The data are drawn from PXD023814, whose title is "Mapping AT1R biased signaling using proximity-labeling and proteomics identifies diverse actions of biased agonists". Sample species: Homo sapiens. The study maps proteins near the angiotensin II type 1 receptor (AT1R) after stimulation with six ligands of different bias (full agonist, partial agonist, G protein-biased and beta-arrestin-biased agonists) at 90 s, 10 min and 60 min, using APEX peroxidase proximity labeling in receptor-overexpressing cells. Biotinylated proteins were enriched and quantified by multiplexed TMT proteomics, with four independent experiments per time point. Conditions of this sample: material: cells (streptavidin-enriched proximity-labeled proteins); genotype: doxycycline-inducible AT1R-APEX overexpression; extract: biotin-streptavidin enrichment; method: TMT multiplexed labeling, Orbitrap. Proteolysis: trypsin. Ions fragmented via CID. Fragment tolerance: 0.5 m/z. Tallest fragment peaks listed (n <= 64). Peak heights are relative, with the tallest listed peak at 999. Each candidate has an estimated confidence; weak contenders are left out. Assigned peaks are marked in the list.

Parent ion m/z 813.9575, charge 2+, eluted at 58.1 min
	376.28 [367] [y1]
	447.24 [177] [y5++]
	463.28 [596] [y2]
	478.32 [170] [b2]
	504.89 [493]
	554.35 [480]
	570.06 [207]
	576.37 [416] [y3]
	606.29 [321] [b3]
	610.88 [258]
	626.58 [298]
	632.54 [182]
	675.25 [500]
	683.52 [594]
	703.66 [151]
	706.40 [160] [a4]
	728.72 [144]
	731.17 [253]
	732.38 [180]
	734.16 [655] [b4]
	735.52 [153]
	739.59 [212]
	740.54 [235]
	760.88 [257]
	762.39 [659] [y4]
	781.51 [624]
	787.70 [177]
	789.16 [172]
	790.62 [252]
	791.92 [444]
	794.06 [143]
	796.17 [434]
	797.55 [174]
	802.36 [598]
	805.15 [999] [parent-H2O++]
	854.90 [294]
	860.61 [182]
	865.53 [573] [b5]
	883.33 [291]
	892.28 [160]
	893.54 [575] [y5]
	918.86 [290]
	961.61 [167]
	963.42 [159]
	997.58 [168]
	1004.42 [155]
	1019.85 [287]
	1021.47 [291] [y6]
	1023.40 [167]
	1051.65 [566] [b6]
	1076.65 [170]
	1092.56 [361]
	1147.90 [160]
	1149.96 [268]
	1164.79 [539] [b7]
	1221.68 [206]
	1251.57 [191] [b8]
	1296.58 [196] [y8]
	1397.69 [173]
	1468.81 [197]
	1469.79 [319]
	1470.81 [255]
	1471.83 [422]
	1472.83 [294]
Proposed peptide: [+229.1629]-TFQQMWISK[+229.1629] [very high, 99%]
PTMs: a TMT 6/10/11-plex tag on the N-terminus and a TMT 6/10/11-plex tag on K9
Molecular formula: C70[13C]8H121N15[15N]2O18S
Monoisotopic mass: 1625.9005 Da
Precursor error: -0.1 ppm
Explained intensity: 37%
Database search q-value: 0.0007
Specificity: one end was not made by the enzyme
Residues the ladder does not order: none